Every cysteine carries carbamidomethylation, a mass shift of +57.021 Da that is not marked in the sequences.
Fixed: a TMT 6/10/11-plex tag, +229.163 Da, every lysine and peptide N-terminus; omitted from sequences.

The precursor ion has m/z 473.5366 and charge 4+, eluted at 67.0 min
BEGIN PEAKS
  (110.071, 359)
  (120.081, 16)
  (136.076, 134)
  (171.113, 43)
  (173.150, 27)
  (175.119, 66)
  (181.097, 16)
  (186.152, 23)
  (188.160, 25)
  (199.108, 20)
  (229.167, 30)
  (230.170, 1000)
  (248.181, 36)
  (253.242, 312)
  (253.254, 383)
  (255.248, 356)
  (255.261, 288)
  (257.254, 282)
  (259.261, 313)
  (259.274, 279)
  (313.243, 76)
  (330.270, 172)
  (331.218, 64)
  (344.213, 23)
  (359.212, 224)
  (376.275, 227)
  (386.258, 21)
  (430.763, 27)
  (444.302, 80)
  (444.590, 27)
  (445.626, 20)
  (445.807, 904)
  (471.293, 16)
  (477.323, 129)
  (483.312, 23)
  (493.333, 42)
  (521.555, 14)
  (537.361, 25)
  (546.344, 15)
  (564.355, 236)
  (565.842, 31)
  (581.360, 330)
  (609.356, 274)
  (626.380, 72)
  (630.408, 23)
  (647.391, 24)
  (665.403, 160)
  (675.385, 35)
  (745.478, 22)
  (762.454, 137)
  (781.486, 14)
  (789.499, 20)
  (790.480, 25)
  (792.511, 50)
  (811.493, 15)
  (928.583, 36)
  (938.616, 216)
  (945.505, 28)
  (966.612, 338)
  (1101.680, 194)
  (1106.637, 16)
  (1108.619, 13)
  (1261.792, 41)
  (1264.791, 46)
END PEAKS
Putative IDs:
#1 ELHKYPTSTK | 99%
PTMs: only the fixed ones | Matched intensity: 46% | Bonds covered: 8 of 9 | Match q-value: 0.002 | Protein: Uncharacterized protein (MGAL_10B019303, A0A8B6C9C6) | Protein's organism: Mytilus galloprovincialis
Labelled peaks:
BEGIN PEAKS
  (110.071, 359) H immonium
  (120.081, 16) none
  (136.076, 134) Y immonium
  (171.113, 43) none
  (173.150, 27) none
  (175.119, 66) none
  (181.097, 16) none
  (186.152, 23) none
  (188.160, 25) none
  (199.108, 20) none
  (229.167, 30) none
  (230.170, 1000) whole tag
  (248.181, 36) none
  (253.242, 312) none
  (253.254, 383) none
  (255.248, 356) none
  (255.261, 288) none
  (257.254, 282) none
  (259.261, 313) none
  (259.274, 279) none
  (313.243, 76) none
  (330.270, 172) none
  (331.218, 64) a1+
  (344.213, 23) none
  (359.212, 224) b1+
  (376.275, 227) y1+
  (386.258, 21) none
  (430.763, 27) none
  (444.302, 80) a2+
  (444.590, 27) none
  (445.626, 20) none
  (445.807, 904) none
  (471.293, 16) none
  (477.323, 129) y2+
  (483.312, 23) none
  (493.333, 42) none
  (521.555, 14) none
  (537.361, 25) none
  (546.344, 15) y3-H2O+
  (564.355, 236) y3+
  (565.842, 31) none
  (581.360, 330) a3+
  (609.356, 274) b3+
  (626.380, 72) none
  (630.408, 23) none
  (647.391, 24) y4-H2O+
  (665.403, 160) y4+
  (675.385, 35) none
  (745.478, 22) none
  (762.454, 137) y5+
  (781.486, 14) none
  (789.499, 20) none
  (790.480, 25) none
  (792.511, 50) none
  (811.493, 15) none
  (928.583, 36) none
  (938.616, 216) a4+
  (945.505, 28) none
  (966.612, 338) b4+
  (1101.680, 194) none
  (1106.637, 16) none
  (1108.619, 13) none
  (1261.792, 41) none
  (1264.791, 46) none
END PEAKS

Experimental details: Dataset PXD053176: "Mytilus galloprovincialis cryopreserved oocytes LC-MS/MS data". The sample comes from Mytilus galloprovincialis. Sample details: material: oocytes; multiplexed conditions: seawater control, DMSO 1.5 M, ethylene glycol 1.5 M, each cryoprotectant with flash freezing or monitored slow freezing; fraction: 5. Peptides were generated by digestion with trypsin. Mass spectrometer: LTQ Orbitrap Elite.